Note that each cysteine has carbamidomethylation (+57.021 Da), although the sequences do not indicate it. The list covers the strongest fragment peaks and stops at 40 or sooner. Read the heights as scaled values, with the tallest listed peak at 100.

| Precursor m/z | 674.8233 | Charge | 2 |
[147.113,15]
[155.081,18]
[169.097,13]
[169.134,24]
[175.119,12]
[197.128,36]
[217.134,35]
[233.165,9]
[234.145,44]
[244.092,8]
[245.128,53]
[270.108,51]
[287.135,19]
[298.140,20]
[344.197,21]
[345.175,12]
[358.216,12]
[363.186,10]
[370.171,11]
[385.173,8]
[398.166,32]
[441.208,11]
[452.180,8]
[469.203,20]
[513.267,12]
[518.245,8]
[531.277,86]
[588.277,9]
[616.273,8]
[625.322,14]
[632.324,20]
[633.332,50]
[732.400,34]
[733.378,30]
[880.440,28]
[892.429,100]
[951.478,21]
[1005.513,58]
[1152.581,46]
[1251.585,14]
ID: PGDQAFTTPAESK
Confidence in the match: very high, 99%
Competing matches: nothing close
Molecular formula: C58H89N15O22
Precursor error: +1.0 ppm
Matched intensity: 49%
Cleavages seen: 11 of 12
From protein: ABC-type transporter, periplasmic component (Rmet_3518, Q1LHI6)
Location: 384-396
Species: Cupriavidus metallidurans
Neutral mass: 1347.632 Da
Fragment assignments: [(147.113, "y(1)"), (155.081, "b(2)"), (169.097, "internal PA"), (234.145, "y(2)"), (244.092, "internal DQ"), (270.108, "b(3)"), (298.140, "internal PAE"), (345.175, "y(3)-H2O"), (363.186, "y(3)"), (370.171, "a(4)"), (385.173, "internal PAES"), (398.166, "b(4)"), (441.208, "a(5)"), (452.180, "b(5)-NH3"), (469.203, "b(5)"), (513.267, "y(5)-H2O"), (531.277, "y(5)"), (588.277, "a(6)"), (616.273, "b(6)"), (632.324, "y(6)"), (733.378, "y(7)"), (880.440, "y(8)"), (951.478, "y(9)"), (1251.585, "y(12)")]

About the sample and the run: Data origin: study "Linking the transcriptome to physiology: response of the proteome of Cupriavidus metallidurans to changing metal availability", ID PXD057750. Sampled organism(s): Cupriavidus metallidurans CH34. Sample conditions: medium: Tris-buffered mineral salt medium with sodium gluconate. Protein cleavage by trypsin. How were the spectra acquired? On Orbitrap Exploris 480, using HCD.